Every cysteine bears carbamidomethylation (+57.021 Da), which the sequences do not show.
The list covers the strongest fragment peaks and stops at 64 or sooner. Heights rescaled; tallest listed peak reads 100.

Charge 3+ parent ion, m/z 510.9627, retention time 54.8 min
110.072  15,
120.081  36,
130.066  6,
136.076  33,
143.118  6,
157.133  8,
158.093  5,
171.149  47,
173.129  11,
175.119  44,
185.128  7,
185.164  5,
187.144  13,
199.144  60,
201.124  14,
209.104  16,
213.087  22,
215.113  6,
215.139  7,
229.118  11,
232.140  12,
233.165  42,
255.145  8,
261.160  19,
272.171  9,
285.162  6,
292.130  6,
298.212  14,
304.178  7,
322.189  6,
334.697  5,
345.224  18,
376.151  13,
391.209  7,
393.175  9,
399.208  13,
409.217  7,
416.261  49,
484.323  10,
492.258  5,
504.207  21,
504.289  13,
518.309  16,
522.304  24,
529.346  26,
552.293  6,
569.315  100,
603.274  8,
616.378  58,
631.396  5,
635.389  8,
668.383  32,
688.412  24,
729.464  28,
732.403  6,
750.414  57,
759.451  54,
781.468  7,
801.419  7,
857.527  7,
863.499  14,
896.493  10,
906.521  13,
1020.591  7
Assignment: HALSLLDLVGLSHR
Assignment confidence: 0.99
Mass error: -1.0 ppm
Share of listed intensity explained: 36%
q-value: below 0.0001
Protein: Branched-chain amino acid transport protein (ABC superfamily, atp_bind) (braF, Q0RSQ9)
Ions assigned:
110.072  15 = immonium H,
120.081  36 = n/a,
130.066  6 = n/a,
136.076  33 = n/a,
143.118  6 = n/a,
157.133  8 = n/a,
158.093  5 = y1-NH3,
171.149  47 = n/a,
173.129  11 = n/a,
175.119  44 = y1,
185.128  7 = n/a,
185.164  5 = n/a,
187.144  13 = n/a,
199.144  60 = n/a,
201.124  14 = n/a,
209.104  16 = b2,
213.087  22 = n/a,
215.113  6 = n/a,
215.139  7 = n/a,
229.118  11 = n/a,
232.140  12 = n/a,
233.165  42 = n/a,
255.145  8 = n/a,
261.160  19 = n/a,
272.171  9 = n/a,
285.162  6 = y5^2,
292.130  6 = n/a,
298.212  14 = n/a,
304.178  7 = b3-H2O,
322.189  6 = b3,
334.697  5 = y6^2,
345.224  18 = n/a,
376.151  13 = n/a,
391.209  7 = b4-H2O,
393.175  9 = n/a,
399.208  13 = y3,
409.217  7 = b4,
416.261  49 = n/a,
484.323  10 = n/a,
492.258  5 = n/a,
504.207  21 = n/a,
504.289  13 = b5-H2O,
518.309  16 = n/a,
522.304  24 = b5,
529.346  26 = n/a,
552.293  6 = y5-NH3,
569.315  100 = y5,
603.274  8 = n/a,
616.378  58 = n/a,
631.396  5 = n/a,
635.389  8 = b6,
668.383  32 = y6,
688.412  24 = y13-H2O^2,
729.464  28 = n/a,
732.403  6 = b7-H2O,
750.414  57 = b7,
759.451  54 = n/a,
781.468  7 = y7,
801.419  7 = n/a,
857.527  7 = n/a,
863.499  14 = b8,
896.493  10 = y8,
906.521  13 = n/a,
1020.591  7 = n/a
Probably co-isolated: IFAGLFVPR/2 at m/z 510.31, with b2 261.160, y2 272.171, y4 518.309, y5 631.396, y7 759.451, y8 906.521

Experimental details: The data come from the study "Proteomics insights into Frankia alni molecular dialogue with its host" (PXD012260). Organism(s): Frankia alni ACN14a. Sample conditions: strain: ACN14a. The digesting enzyme was trypsin. Spectra from Q Exactive.